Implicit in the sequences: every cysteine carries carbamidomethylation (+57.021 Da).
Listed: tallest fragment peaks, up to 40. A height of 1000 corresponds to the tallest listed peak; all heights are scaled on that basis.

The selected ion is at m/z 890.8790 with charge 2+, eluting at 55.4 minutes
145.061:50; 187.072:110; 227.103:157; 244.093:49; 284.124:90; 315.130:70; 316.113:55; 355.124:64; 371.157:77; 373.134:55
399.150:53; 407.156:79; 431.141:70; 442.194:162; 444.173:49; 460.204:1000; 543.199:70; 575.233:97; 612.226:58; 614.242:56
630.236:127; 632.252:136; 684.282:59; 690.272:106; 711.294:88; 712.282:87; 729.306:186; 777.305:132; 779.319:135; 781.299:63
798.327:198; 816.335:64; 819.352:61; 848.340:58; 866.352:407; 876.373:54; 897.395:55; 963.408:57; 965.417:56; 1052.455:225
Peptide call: GEEDQAVSVSFGDPEGAS
Est. probability: 65%
Lower-ranked matches: GEEDQAVSVSFGDPEGSA (25%)
Observed mass: 1779.743 Da
What each peak is for the leading candidate: 460.204 y5, 575.233 y6, 632.252 y7, 779.319 y8, 866.352 y9, 965.417 y10, 1052.455 y11, 187.072 b2, 316.113 b3, 431.141 b4, 630.236 b6, 729.306 b7, 816.335 b8, 442.194 y5-H2O, 614.242 y7-H2O, 848.340 y9-H2O, 612.226 b6-H2O, 711.294 b7-H2O, 712.282 b7-NH3, 798.327 b8-H2O, 897.395 b9-H2O, 227.103 PE internal, 244.093 DQ internal, 284.124 PEG internal, 315.130 DQA internal, 355.124 EDQ-H2O internal, 373.134 EDQ internal, 399.150 GDPE internal, 407.156 SFGD internal, 444.173 EDQA internal

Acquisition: The sample under study is from Mus musculus. FACS-sorted cells or tissue homogenised in 6 M guanidine HCl, 80% acetonitrile precipitation, HLB µElution SPE, reduction and alkylation; nano-flow LC-MS/MS on Q Exactive Plus, data-dependent acquisition, PEAKS identification. Digestion protocol: none (no protease).